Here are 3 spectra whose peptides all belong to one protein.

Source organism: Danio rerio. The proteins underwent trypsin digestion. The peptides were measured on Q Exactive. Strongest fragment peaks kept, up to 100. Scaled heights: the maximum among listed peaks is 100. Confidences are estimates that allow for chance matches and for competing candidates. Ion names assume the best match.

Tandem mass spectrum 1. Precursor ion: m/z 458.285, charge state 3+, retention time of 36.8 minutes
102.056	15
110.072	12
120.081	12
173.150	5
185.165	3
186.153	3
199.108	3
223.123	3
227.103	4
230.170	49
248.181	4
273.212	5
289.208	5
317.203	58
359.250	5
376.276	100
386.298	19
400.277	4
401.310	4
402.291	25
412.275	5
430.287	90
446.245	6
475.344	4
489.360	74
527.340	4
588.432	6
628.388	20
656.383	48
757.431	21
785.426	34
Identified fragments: [(376.276, "y1"), (430.287, "b2"), (489.360, "y2"), (317.203, "b1"), (230.170, "tag ion"), (656.383, "b4"), (785.426, "b5"), (402.291, "a2"), (757.431, "a5"), (628.388, "a4"), (102.056, "imm(E)"), (588.432, "y3"), (289.208, "a1"), (412.275, "b2-18"), (359.250, "y1-17"), (227.103, "int(PE)"), (527.340, "b3"), (199.108, "int(PE-28)")]
Plausible peptides:
  (+229.16)-SLPEEVIK(+229.16)	confident

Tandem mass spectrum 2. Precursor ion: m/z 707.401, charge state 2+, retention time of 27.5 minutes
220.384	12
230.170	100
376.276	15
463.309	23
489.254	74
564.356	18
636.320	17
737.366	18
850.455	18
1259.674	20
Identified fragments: [(230.170, "tag ion"), (489.254, "b3"), (463.309, "y2"), (564.356, "y3"), (850.455, "b6"), (737.366, "b5"), (636.320, "b4"), (376.276, "y1")]
Plausible peptides:
  (+229.16)-GSDFTITSK(+229.16)	confident

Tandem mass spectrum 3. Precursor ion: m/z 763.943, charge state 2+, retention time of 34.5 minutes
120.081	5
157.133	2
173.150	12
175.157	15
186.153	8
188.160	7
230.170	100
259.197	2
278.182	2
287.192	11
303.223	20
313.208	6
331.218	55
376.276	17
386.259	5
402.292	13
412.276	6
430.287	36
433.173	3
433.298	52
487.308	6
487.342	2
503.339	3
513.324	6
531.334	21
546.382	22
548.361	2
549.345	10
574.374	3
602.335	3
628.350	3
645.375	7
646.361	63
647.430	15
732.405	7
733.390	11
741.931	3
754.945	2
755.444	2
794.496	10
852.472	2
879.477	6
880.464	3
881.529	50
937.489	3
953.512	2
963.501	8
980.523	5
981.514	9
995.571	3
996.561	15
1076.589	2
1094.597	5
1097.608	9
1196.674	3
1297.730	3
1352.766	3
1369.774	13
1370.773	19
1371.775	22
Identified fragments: [(230.170, "tag ion"), (646.361, "b4"), (331.218, "b1"), (433.298, "y2"), (881.529, "y6"), (430.287, "b2"), (546.382, "y3"), (531.334, "b3"), (303.223, "a1"), (376.276, "y1"), (647.430, "y4"), (996.561, "y7"), (402.292, "a2"), (733.390, "b5"), (794.496, "y5"), (1097.608, "y8"), (981.514, "b7"), (963.501, "b7-18"), (412.276, "b2-18"), (513.324, "b3-18"), (1094.597, "b8"), (120.081, "imm(F)"), (628.350, "b4-18"), (1196.674, "y9"), (880.464, "b6"), (503.339, "a3"), (852.472, "a6"), (953.512, "a7"), (755.444, "p-18^2+ isotope"), (1076.589, "b8-18"), (754.945, "p-18^2+")]
Plausible peptides:
  (+229.16)-TVTN(+0.98)SFTIGK(+229.16)	confident

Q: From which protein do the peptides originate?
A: Fatty acid-binding protein 10-A, liver basic (fabp10a, Q9I8L5).

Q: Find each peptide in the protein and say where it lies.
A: SLPEEVIK (23-30), GSDFTITSK (45-53), TVTNSFTIGK (58-67).

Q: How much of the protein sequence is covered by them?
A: Sequence coverage is 21% (27 of 126 residues).